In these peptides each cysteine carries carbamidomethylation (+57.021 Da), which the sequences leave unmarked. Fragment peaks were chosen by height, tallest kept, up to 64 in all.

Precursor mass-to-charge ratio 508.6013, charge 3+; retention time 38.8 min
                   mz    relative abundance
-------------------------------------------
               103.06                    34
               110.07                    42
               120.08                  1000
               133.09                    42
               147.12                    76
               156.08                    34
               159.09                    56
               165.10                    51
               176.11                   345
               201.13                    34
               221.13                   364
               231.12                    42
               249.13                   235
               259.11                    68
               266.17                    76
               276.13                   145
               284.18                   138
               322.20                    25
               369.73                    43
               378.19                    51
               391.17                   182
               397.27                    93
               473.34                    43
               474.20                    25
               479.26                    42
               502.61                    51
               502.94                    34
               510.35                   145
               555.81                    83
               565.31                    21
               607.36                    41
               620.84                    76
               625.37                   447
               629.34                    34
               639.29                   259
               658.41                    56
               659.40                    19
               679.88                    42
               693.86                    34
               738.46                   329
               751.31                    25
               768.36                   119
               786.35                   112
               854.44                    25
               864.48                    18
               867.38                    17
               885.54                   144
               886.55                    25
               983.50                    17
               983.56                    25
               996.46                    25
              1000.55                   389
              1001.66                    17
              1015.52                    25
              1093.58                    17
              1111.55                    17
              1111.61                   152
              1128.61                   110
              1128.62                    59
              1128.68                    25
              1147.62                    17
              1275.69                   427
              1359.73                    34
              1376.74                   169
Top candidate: FTFQDFLDIIHK (high, 99%)
PTMs: none; Theoretical neutral mass: 1522.7820 Da; Precursor error: +0.0 ppm; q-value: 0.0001
Assignments:
F immonium: 120.08
y_5: 625.37
y_10: 1275.69
y_8: 1000.55
a_2: 221.13
y_6: 738.46
b_5: 639.29
b_2: 249.13
y_11: 1376.74
y_9-NH3: 1111.61
y_4: 510.35
y_7: 885.54
y_2: 284.18
b_6-H2O: 768.36
b_6: 786.35
y_9: 1128.61
y_3: 397.27
y_9-H2O 2+: 555.81
y_1: 147.12
b_3-H2O: 378.19
parent-H2O 3+: 502.61
y_6 2+: 369.73
H immonium: 110.07
b_2-H2O: 231.12
y_11-H2O 2+: 679.88
y_5-H2O: 607.36
y_11-NH3: 1359.73
parent-NH3 3+: 502.94
y_10-H2O 2+: 629.34
b_8-H2O: 996.46

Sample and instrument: Sample details: organism: Schwanniomyces etchellsii; strain: CECT 11406; material: yeast cells. The sample was digested using trypsin. The mass spectrometer was TripleTOF 6600+.